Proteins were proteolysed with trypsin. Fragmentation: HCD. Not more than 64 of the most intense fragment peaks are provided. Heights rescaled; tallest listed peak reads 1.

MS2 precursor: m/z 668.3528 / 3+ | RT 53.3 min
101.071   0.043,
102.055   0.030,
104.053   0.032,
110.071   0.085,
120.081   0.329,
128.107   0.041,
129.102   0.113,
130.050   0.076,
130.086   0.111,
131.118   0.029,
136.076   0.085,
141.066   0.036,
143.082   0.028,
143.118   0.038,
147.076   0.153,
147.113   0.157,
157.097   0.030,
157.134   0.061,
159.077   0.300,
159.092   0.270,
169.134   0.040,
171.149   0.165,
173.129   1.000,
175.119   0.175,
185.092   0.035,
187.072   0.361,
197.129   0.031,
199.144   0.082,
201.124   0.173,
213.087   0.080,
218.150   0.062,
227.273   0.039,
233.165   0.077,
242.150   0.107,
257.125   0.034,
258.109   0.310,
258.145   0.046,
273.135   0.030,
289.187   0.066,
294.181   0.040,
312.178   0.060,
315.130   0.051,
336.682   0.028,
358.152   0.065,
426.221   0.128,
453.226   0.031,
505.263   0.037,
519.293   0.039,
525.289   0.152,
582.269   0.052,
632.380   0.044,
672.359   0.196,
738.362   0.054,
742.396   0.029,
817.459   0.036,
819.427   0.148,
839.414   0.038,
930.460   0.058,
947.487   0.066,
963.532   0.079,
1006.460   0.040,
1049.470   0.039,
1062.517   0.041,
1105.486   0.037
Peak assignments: 258.11 y(2)-NH3+; 147.08 y(1)+; 242.15 b(2)+; 963.53 y(10)+; 130.05 y(1)-NH3+; 315.13 y(3)-NH3+; 101.07 imm(Q); 839.41 b(9)-NH3+; 257.13 y(2)-H2O+; 104.05 imm(M); 742.40 b(8)+
Best match: LQVAAGMANPSPPVGPALGQQ (possible, 60%)
Measured neutral mass: 2002.037 Da